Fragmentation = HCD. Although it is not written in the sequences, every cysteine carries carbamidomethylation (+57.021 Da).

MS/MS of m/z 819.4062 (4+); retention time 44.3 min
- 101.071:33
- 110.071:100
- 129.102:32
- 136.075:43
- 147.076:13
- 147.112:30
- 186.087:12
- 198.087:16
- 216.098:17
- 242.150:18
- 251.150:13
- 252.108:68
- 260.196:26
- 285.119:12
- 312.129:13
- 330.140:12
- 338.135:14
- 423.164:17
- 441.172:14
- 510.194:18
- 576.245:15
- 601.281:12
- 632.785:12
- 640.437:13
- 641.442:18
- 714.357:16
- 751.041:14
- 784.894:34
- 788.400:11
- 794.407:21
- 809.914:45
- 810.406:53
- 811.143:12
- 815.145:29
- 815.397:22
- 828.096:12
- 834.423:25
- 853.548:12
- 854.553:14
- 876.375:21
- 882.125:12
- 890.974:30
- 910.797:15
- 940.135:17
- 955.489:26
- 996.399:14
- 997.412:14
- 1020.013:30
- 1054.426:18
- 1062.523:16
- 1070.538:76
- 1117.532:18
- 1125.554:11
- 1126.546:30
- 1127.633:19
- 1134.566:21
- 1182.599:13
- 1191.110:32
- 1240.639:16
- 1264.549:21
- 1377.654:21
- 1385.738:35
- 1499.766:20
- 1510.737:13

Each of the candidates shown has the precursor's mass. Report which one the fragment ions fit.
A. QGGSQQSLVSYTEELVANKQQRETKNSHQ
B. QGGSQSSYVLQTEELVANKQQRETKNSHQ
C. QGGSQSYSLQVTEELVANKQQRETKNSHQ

(B)
Matched b and y ions stand at 10 for A, 15 for B and 12 for C.

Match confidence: 99%
Peaks accounted for: 147.076 (y1); 714.357 (y6); 784.894 (y13++); 834.423 (y14++); 890.974 (y15++); 955.489 (y16++); 1020.013 (y17++); 1070.538 (y18++); 1134.566 (y19++); 1191.110 (y20++); 794.407 (y20+++); 1240.639 (y21++); 910.797 (y23+++); 186.087 (b2); 330.140 (b4); 1125.554 (y19-H2O++); 1182.599 (y20-NH3++); 312.129 (b4-H2O); 441.172 (b5-NH3); 876.375 (b9-H2O); 1117.532 (b11-H2O); 101.071 (a1); 815.145 (p-NH3++++); 198.087 (internal SQ-H2O); 216.098 (internal SQ); 242.150 (internal LQ); 338.135 (internal SSY); 110.071 (imm. H); 136.075 (imm. Y); 815.397 (p-NH3++++ 13C)